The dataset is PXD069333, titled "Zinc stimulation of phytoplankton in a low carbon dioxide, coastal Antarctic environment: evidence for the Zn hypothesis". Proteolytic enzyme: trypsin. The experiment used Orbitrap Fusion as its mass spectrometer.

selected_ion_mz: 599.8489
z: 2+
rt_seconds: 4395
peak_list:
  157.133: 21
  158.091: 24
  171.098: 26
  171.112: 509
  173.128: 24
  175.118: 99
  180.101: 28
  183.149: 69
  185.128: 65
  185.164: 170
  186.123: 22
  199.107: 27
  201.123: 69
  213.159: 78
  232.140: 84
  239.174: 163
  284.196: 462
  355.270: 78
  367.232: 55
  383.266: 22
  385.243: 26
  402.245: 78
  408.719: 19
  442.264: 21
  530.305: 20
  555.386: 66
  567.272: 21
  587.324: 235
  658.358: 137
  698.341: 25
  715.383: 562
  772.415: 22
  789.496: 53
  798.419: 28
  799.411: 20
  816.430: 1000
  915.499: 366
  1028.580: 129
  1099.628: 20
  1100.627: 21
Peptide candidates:
* VALVTGAANGIGR 99%
Modifications: none
Error: +0.2 ppm
Intensity explained: 88%
Bonds covered: 10 of 12
Assignments: 157.133 (internal-AL-CO), 158.091 (y1-NH3), 171.112 (b2), 173.128 (internal-VT-CO), 175.118 (y1), 185.128 (internal-AL), 185.164 (internal-LV-CO), 201.123 (internal-VT), 213.159 (internal-LV), 232.140 (y2), 284.196 (b3), 355.270 (a4), 383.266 (b4), 385.243 (internal-ALVT), 402.245 (y4), 408.719 (y9(2+)), 587.324 (y6), 658.358 (y7), 715.383 (y8), 798.419 (y9-H2O), 799.411 (y9-NH3), 816.430 (y9), 915.499 (y10), 1028.580 (y11), 1099.628 (y12), 1100.627 (y12 13C)